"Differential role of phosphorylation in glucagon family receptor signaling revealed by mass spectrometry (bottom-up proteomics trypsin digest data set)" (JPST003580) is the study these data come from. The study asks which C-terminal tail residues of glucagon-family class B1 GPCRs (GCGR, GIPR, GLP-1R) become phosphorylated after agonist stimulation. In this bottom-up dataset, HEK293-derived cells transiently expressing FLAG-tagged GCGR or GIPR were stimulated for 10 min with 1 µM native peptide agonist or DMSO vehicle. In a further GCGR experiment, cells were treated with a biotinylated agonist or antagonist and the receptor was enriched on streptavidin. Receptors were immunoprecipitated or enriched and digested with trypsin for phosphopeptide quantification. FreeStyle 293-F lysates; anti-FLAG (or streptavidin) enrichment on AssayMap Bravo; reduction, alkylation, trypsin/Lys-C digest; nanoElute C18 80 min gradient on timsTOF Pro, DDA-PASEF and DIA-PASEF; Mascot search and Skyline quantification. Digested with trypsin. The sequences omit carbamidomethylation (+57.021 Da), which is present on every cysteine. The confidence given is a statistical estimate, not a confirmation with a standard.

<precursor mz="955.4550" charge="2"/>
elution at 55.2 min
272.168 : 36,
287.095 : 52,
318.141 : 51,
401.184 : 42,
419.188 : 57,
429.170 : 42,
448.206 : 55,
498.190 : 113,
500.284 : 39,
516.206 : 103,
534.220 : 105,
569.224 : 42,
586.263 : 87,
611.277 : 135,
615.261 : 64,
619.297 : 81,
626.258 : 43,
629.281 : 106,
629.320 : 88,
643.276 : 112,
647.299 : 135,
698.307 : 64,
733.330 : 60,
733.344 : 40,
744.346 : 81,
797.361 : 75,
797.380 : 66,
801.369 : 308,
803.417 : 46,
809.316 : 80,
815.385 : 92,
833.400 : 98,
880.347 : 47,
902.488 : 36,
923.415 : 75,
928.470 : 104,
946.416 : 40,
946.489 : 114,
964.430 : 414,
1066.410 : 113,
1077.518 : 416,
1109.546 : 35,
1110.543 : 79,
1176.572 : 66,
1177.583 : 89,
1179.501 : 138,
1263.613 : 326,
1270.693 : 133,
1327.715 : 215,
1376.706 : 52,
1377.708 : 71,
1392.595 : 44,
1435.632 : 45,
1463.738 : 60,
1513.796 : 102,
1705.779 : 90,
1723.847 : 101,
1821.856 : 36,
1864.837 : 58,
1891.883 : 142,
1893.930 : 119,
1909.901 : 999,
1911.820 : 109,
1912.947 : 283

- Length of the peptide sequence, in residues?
  17 residues.

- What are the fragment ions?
  prec: 1909.901
y9: 1077.518
y8: 964.430
y11: 1263.613
y7: 801.369
b6: 647.299
b9: 946.489
b6-H2O: 629.281
b5: 534.220
b9-H2O: 928.470
b5-H2O: 516.206
y15: 1723.847
b8: 833.400
b8-H2O: 815.385
y10 isotope: 1177.583
y5: 629.320
y6: 744.346
y12 isotope: 1377.708
y10: 1176.572
y13: 1463.738
y12: 1376.706
int. GPY: 318.141
b4-H2O: 429.170
y8-H2O: 946.416
y4: 500.284
y2: 272.168
b10: 1109.546

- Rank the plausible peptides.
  {"EGPYSISVLYGDEEVPR": "very high"}

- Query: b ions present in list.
  b5, b6, b8, b9 and b10.

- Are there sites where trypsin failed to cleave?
  It has none.

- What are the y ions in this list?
  y2, y4, y5, y6, y7, y8, y9, y10, y11, y12, y13 and y15.